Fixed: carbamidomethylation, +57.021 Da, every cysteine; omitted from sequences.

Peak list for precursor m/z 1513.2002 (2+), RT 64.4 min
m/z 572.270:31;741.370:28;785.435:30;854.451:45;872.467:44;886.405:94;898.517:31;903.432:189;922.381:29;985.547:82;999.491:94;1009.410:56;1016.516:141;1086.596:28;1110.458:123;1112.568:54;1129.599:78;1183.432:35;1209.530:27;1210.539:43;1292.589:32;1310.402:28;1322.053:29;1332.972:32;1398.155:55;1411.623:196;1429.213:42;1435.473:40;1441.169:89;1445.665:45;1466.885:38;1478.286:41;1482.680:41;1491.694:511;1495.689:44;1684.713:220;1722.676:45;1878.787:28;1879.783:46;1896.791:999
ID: (+43.01)-TSPIFQWLIPDSADTTVTSTHCAYDR (0.35)
Precursor neutral mass: 3024.386 Da
Matched peaks: 785.435: internal PIFQWL | 886.405: b7-17 | 903.432: b7 | 922.381: y7 | 999.491: b8-17 | 1009.410: y8 | 1016.516: b8 | 1110.458: y9 | 1112.568: b9-17 | 1129.599: b9 | 1209.530: y10 | 1210.539: y21-17^2+ | 1292.589: y22^2+ | 1411.623: y12 | 1441.169: y25^2+ | 1684.713: y15 | 1878.787: y17-18 | 1879.783: y17-17 | 1896.791: y17

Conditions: Sample source (organism): Mus musculus. Recorded for this sample: genotype: humanized sickle cell disease (Townes); material: urinary exosomes. Protease: trypsin. The spectra come from LTQ Orbitrap, and fragmentation was by CID.